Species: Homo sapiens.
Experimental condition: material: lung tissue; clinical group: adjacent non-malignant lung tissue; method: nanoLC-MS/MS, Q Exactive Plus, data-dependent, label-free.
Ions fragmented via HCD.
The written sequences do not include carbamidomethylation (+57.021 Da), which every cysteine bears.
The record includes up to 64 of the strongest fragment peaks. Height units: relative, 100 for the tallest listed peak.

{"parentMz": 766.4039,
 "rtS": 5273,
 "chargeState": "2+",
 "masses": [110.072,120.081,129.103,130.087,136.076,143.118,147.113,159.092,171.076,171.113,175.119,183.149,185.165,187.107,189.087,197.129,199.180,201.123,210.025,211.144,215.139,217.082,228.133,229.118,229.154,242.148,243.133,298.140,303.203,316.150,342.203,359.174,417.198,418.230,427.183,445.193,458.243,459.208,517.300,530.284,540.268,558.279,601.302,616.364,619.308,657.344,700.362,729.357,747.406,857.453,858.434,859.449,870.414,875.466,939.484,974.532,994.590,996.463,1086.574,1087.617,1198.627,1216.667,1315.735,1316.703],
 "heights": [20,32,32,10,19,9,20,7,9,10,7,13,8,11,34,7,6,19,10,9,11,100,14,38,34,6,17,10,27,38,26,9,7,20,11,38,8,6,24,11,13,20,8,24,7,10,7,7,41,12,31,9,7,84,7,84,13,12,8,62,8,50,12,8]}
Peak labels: 129.103 = y1-H2O, 130.087 = y1-NH3, 147.113 = y1, 189.087 = a2, 201.123 = internal EV-CO, 215.139 = internal EL-CO, 217.082 = b2, 228.133 = internal VQ, 229.118 = internal EV, 229.154 = y2-NH3, 243.133 = internal EL, 298.140 = b3-H2O, 303.203 = y3, 316.150 = b3, 342.203 = internal VEL, 359.174 = internal VQM, 417.198 = a4, 418.230 = y4, 427.183 = b4-H2O, 445.193 = b4, 458.243 = internal VQMV, 517.300 = y5, 530.284 = a5, 540.268 = b5-H2O, 558.279 = b5, 616.364 = y6, 657.344 = b6, 747.406 = y7, 857.453 = y8-H2O, 858.434 = y8-NH3, 875.466 = y8, 974.532 = y9, 1087.617 = y10, 1216.667 = y11, 1315.735 = y12
Peptide call: SEVELVQMVVDGVK
Confidence in the match: near certain, 99%
Close rivals: -
Formula: C66H114N16O23S | Precursor error: -2.0 ppm | Bonds covered: 11 of 13 | Protein: Creatine kinase B-type (CKB, P12277) | Location: 345-358 | Protein's organism: Homo sapiens